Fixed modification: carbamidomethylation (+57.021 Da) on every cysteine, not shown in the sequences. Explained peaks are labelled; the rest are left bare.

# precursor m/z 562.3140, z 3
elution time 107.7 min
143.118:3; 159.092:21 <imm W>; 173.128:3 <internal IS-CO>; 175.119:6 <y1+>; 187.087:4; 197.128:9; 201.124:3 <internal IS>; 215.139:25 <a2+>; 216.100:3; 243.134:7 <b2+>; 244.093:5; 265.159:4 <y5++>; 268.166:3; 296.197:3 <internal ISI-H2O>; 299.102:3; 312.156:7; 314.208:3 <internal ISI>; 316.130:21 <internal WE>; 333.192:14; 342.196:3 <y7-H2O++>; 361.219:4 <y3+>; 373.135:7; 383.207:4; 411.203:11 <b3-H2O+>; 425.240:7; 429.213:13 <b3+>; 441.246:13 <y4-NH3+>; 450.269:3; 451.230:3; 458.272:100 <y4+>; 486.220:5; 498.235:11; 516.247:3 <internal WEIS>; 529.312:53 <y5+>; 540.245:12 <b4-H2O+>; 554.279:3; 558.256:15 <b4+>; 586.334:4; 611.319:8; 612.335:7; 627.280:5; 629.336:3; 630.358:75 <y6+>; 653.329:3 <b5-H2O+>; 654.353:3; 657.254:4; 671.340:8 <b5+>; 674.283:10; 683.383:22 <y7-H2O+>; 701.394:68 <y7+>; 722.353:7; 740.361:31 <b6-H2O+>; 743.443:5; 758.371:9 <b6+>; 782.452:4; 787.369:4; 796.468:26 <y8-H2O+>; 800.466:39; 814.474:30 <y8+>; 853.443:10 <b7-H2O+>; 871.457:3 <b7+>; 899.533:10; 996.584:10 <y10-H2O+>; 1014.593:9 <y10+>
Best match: EIWEISILATAPSVR
Estimated probability: 0.99
Alternatives: none
Bond coverage: 12 of 14; Protein match: N-acetyltransferase domain-containing protein (g.21942, A0A1B6FGQ4); Neutral mass: 1683.920 Da; Order not fixed by the main ion series: E1-I2, S13-V14
Probably mixed in: NEELMGIVGLTPVWK/3 at m/z 562.64, with b2+ 244.093, y2+ 333.192, b3+ 373.135, b4+ 486.220, b6+ 674.283, y6+ 743.443, b7+ 787.369, y7+ 800.466, y8+ 899.533

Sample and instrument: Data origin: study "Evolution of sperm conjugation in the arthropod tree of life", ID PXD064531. Experimental condition: organism: Cuerna striata; material: spermatostyles (pooled from several males); extract: SDS-PAGE gel slice, in-gel tryptic digest; fraction: gel slice 4. Protease: trypsin. Instrument used: Orbitrap Fusion Lumos.